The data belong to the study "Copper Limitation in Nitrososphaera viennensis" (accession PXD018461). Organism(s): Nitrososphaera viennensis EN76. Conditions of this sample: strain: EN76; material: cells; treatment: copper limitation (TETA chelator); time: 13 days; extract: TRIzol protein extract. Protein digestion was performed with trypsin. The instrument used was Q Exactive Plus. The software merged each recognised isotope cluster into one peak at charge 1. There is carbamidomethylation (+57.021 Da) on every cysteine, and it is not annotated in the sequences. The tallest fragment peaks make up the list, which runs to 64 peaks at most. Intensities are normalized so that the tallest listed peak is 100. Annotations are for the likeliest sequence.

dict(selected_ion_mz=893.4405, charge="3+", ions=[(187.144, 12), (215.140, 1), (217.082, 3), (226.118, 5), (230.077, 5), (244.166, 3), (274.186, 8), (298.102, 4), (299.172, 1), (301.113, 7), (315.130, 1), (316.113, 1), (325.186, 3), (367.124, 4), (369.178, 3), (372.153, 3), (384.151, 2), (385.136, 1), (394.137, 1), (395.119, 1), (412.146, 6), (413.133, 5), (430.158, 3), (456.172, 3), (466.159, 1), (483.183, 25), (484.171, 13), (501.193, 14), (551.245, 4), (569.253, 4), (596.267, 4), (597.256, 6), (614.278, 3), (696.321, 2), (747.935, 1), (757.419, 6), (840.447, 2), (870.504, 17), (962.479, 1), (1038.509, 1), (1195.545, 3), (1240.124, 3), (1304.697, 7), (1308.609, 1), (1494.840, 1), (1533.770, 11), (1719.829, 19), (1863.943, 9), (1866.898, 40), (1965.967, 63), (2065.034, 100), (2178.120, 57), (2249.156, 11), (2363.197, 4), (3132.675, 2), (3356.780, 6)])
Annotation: -
Top candidate: no peptide assigned